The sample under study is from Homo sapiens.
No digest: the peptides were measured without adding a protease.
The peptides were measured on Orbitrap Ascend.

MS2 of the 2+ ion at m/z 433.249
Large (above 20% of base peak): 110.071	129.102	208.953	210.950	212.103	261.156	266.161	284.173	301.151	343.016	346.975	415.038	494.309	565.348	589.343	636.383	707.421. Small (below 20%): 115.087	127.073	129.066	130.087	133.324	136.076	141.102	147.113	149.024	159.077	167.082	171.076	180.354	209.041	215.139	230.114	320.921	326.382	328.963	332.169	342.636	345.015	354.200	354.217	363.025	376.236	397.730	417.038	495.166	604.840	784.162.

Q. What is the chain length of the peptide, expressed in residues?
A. 9 residues long.

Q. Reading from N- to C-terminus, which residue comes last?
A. Lysine (K)

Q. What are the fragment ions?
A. 636.383 y6 | 494.309 y4 | 707.421 y7 | 129.102 y1-H2O | 565.348 y5 | 110.071 immonium H | 212.103 b3-H2O | 266.161 y2-H2O | 301.151 b4 | 284.173 y2 | 130.087 y1-NH3 | 230.114 b3 | 147.113 y1 | 397.730 y8++ | 354.217 y7++ | 159.077 b2

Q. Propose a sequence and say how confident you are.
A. ASAAAPLHK
Probability correct: 99%

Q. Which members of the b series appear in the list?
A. b2, b3 and b4.

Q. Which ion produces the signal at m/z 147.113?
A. The peak at m/z 147.113 is y1: the last residue (K), charge 1+.

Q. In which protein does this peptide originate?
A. Tensin-1 (TNS1, Q9HBL0), residues 847 to 855.

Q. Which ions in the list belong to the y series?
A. y1, y2, y4, y5, y6, y7 and y8.